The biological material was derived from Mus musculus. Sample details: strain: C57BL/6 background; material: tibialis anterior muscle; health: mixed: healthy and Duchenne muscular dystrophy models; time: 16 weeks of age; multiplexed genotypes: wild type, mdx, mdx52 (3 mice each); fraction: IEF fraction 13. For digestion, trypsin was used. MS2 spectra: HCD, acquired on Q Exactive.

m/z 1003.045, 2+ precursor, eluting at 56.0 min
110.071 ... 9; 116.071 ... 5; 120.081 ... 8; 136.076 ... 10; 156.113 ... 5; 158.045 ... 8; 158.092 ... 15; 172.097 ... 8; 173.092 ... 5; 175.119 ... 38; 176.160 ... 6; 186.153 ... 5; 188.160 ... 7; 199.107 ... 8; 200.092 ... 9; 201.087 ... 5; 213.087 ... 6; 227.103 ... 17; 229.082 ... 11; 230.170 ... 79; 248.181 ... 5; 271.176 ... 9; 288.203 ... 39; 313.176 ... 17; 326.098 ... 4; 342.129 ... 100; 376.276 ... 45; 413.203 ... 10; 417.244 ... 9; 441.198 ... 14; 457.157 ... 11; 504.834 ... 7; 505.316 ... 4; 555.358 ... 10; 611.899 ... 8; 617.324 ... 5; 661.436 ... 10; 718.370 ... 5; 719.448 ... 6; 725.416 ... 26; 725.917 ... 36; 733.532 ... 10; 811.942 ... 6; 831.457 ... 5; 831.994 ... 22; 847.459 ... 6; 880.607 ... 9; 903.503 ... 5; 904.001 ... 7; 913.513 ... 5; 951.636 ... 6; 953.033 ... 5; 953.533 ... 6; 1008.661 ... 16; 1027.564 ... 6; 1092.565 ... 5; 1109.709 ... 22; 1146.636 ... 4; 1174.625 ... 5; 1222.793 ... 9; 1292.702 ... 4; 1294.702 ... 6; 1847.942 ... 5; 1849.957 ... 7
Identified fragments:
  175.12 y1 +R
  288.20 y2 +L
  417.24 y3 +E
  617.32 y5 +AE
  718.37 y6 +T
  831.46 y7 +I
  1092.57 y9 +NF
  913.51 b6
  1027.56 b7 +N
  1174.63 b8 +F
  158.09 y1-NH3
  271.18 y2-NH3
  1146.64 a8
  120.08 immonium F
  230.17 cleaved tag
Ranking:
1) [TMT6plex]-VLAGDK[Succinyl]NFITAEELR	85%
Molecular formula: C86[13C]4H146N21[15N]O29
Monoisotopic mass: 2004.0731 Da
Explained intensity: 29%
Bonds covered: 8 of 14
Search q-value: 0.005
Taxon: Mus musculus
Observed mass: 2004.075 Da
Order taken from the database: V1-K6, A11-E12